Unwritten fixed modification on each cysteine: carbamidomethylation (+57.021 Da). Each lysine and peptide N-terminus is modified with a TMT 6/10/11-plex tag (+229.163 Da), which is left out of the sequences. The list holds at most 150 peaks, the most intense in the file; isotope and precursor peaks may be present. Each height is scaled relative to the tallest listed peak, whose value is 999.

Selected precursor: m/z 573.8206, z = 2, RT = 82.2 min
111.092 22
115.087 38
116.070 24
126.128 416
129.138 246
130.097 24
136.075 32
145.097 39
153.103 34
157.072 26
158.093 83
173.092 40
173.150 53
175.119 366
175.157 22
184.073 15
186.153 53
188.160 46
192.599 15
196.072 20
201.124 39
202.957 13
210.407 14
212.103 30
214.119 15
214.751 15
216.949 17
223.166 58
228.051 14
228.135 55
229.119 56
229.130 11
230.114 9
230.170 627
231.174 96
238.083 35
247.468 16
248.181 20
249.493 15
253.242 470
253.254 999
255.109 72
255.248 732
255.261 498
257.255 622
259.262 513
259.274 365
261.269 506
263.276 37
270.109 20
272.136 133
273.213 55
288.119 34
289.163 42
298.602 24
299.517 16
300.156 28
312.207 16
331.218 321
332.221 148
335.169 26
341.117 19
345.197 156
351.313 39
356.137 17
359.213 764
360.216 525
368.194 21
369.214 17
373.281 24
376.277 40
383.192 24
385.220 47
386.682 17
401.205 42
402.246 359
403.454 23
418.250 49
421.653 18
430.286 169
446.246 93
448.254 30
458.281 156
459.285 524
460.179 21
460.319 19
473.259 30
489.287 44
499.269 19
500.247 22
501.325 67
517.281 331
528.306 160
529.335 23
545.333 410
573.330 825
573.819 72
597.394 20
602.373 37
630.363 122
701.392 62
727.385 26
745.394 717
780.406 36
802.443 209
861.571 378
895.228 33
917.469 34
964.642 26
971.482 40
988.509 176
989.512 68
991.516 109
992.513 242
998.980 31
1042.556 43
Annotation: y1 at 175.119, y2 at 289.163, y3 at 402.246, y6 at 701.392, y7 at 802.443, b1 at 345.197, b2 at 446.246, b3 at 517.281, b4 at 630.363, b5 at 745.394, y1-NH3 at 158.093, y2-NH3 at 272.136, y3-NH3 at 385.220, y4-NH3 at 500.247, b3-H2O at 499.269, b5-H2O at 727.385, a2 at 418.250, a3 at 489.287, a4 at 602.373, prec^2 at 573.819, internal ALD at 300.156, internal TALD at 401.205, tag ion at 230.170, tag reporter at 126.128, tag reporter at 129.138, tag ion isotope at 231.174
Leading candidate: DTALDLNR
How sure: high, 99%
Modifications: only the fixed ones; Molecular formula: C45[13C]4H84N13[15N]O17; Error: +2.0 ppm; Order taken from the database: none

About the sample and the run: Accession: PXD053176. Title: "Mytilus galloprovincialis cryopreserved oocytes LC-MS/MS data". Species sampled: Mytilus galloprovincialis. Sample conditions: material: oocytes; multiplexed conditions: seawater control, DMSO 1.5 M, ethylene glycol 1.5 M, each cryoprotectant with flash freezing or monitored slow freezing; fraction: 2. Protease used: trypsin. The data come from LTQ Orbitrap Elite.